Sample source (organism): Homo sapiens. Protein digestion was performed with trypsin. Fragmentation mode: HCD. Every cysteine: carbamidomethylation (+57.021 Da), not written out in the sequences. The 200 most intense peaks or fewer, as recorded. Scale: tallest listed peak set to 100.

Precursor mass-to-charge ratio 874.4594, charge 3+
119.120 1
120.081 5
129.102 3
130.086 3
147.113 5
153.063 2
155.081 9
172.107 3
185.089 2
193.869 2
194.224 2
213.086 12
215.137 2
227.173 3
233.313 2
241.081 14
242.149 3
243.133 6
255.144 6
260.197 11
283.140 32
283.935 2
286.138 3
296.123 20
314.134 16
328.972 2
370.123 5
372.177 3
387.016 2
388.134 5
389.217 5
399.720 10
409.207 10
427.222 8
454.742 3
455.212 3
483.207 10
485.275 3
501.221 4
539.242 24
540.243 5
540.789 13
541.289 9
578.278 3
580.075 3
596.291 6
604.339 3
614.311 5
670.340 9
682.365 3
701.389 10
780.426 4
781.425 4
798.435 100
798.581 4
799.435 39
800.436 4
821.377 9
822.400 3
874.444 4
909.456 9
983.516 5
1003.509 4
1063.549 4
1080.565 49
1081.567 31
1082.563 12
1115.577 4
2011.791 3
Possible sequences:
  EEELLFLQLPDTLPGQPPTQDIK, near certain
PTMs: none
Formula: C119H189N27O39
Monoisotopic mass: 2620.3636 Da
Mass error: -2.8 ppm
Backbone bonds with an ion: 10 of 22
Protein: DNA-directed RNA polymerase III subunit RPC4 (POLR3D, P05423)
Residues: 263-285
Organism: Homo sapiens
Order not fixed by the main ion series: F6-L13, G15-Q16, T19-D21
Peak labels: immonium F at 120.081, y1-H2O at 129.102, y1-NH3 at 130.086, y1 at 147.113, int PG at 155.081, int PD at 213.086, int TL at 215.137, int LL at 227.173, b2-H2O at 241.081, int LQ at 242.149, int EL at 243.133, y2 at 260.197, int PGQ at 283.140, int PDT-H2O at 296.123, int PDT at 314.134, b3-H2O at 370.123, int EEL at 372.177, b3 at 388.134, int FLQ at 389.217, y7²⁺ at 399.720, int LPDT at 427.222, y8-H2O²⁺ at 454.742, b4-H2O at 483.207, y4-H2O at 485.275, b4 at 501.221, int PPTQD at 539.242, int PPTQD 13C at 540.243, y10²⁺ at 540.789, y10²⁺ 13C at 541.289, b5-H2O at 596.291, y5 at 604.339, b5 at 614.311, y6 at 701.389, y7-H2O at 780.426, y7-H2O 13C at 781.425, y7 at 798.435, y7 13C at 799.435, y7 13C2 at 800.436, y8-NH3 at 909.456, y9 at 983.516, y10-NH3 at 1063.549, y10 at 1080.565, y10 13C at 1081.567, y10 13C2 at 1082.563